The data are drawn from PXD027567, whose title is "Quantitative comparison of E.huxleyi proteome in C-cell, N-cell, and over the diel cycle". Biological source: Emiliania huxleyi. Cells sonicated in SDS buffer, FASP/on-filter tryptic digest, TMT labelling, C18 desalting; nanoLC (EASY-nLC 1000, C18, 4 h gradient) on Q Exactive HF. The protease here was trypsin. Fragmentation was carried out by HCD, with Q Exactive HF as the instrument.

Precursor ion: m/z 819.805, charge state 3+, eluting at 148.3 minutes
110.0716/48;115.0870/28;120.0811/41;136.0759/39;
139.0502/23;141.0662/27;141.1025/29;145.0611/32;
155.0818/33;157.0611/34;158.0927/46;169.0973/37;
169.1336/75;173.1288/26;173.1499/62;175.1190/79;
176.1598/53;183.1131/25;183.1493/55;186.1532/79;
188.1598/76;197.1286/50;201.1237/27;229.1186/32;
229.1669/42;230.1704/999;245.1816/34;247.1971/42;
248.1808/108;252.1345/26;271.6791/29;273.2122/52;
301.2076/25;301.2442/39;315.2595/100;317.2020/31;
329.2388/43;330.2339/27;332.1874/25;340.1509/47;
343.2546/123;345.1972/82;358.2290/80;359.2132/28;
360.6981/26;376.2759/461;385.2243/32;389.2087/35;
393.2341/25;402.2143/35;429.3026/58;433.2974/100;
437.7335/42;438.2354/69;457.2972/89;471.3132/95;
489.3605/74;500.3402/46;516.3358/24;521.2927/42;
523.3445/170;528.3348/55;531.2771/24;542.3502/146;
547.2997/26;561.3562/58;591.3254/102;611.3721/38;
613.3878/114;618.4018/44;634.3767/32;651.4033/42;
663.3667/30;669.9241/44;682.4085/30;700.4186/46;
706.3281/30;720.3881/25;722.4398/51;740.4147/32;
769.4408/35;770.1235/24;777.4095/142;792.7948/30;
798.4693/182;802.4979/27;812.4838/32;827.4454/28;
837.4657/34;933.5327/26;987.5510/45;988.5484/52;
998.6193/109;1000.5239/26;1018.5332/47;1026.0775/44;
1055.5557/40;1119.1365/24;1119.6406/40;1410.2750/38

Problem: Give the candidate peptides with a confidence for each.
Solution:
  [+229.1629]-LNAM[+15.9949]ESVELARPVIQQGK[+229.1629]: secure

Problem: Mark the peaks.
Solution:
376.2759  y1
433.2974  y2
561.3562  y3
802.4979  y5
998.6193  y7
613.3878  y9²⁺
669.9241  y10²⁺
343.2546  b1
457.2972  b2
528.3348  b3
611.3721  b4-CH4SO
740.4147  b5-CH4SO
827.4454  b6-CH4SO
1055.5557  b8-CH4SO
315.2595  a1
429.3026  a2
500.3402  a3
798.4693  p-CH4SO³⁺
230.1704  intact tag

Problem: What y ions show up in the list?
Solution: y1, y2, y3, y5, y7, y9 and y10.

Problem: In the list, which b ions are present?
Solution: b1, b2 and b3.

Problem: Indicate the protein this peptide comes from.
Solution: Clathrin heavy chain linker core motif domain-containing protein (EHUX00137_LOCUS25316, A0A7S3SR03), residues 460 to 477; it is shared, with other genes numbering 2.